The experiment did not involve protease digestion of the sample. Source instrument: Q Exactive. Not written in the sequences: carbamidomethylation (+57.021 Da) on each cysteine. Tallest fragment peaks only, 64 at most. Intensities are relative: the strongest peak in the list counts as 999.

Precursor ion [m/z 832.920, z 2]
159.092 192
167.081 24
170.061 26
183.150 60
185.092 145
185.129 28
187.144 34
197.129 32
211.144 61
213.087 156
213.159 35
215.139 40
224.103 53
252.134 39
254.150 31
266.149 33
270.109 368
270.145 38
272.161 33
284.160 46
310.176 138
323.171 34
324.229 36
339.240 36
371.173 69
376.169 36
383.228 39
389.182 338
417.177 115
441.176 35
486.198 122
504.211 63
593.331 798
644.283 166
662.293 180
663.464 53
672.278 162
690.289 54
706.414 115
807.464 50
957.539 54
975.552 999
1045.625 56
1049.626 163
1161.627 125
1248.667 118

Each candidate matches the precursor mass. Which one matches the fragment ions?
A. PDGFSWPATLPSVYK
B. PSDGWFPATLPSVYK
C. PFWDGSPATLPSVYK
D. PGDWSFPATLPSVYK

Which one? A, PDGFSWPATLPSVYK. Matched fragment ions of the b and y series: 12 for A, 7 for B, 6 for C and 7 for D.

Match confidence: firm
Peak identities:
975.552: y9
593.331: y5
270.109: b3
389.182: a4
159.092: Imm-W
662.293: a6
672.278: b6-H2O
213.087: b2
185.092: a2
310.176: y2
1161.627: y10
486.198: b5-H2O
1248.667: y11
706.414: y6
417.177: b4
371.173: internal SWP
504.211: b5
211.144: internal LP
183.150: internal LP-CO
690.289: b6
957.539: y9-H2O
807.464: y7
284.160: internal PSV
215.139: internal TL
252.134: internal PAT-H2O
383.228: internal PATL
270.145: internal PAT
187.144: internal TL-CO
266.149: internal PSV-H2O
197.129: internal TL-H2O